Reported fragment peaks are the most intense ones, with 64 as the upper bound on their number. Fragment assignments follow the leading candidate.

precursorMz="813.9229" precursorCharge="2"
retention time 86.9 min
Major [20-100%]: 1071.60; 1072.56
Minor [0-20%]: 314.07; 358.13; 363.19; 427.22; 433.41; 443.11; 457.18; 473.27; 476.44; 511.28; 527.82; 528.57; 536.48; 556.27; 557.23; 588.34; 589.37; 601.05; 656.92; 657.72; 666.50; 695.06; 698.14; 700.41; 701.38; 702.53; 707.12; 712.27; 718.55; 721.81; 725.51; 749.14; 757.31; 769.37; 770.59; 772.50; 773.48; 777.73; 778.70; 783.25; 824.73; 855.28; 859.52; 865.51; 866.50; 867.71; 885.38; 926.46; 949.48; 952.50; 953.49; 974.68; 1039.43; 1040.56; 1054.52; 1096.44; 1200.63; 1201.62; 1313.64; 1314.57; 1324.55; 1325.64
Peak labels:
| m/z | ion |
|---|---|
| 473.27 | y4 |
| 588.34 | y5 +D |
| 701.38 | y6 +L |
| 772.50 | y7 +A |
| 859.52 | y8 +S |
| 1071.60 | y10 +PD |
| 536.48 | y10^2 |
| 1200.63 | y11 +E |
| 1313.64 | y12 +L |
| 707.12 | y13^2 +V |
| 314.07 | b3 +DVV |
| 427.22 | b4 +L |
| 556.27 | b5 +E |
| 855.28 | b8 +PDS |
| 926.46 | b9 +A |
| 1039.43 | b10 +L |
| 1324.55 | b13 +DAV |
| 1054.52 | y10-17 |
| 557.23 | b5 13C |
| 589.37 | y5 13C |
| 702.53 | y6 13C |
| 773.48 | y7 13C |
| 1072.56 | y10 13C |
| 1201.62 | y11 13C |
| 1314.57 | y12 13C |
| 1325.64 | b13 13C |
Peptide candidates:
  DVVLEPDSALDAVQR (confident)
Precursor mass error: +3.2 ppm
Intensity explained: 70%
Bond coverage: 10 of 14
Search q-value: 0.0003
Order taken from the database: D1-V2, P6-D7, A12-V13, Q14-R15

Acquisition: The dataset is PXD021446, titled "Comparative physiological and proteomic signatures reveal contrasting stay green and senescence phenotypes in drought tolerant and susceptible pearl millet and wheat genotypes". Organisms in this study: Triticum aestivum and [Pennisetum] glaucum subsp. monodii. Sample conditions: extract: total protein, SDS-PAGE pre-fractionated, in-gel tryptic digest. enzyme=trypsin. The fragmentation method was CID, and the measurements were made on LTQ Orbitrap Elite. The fragment scans are low resolution (about ±0.5 m/z).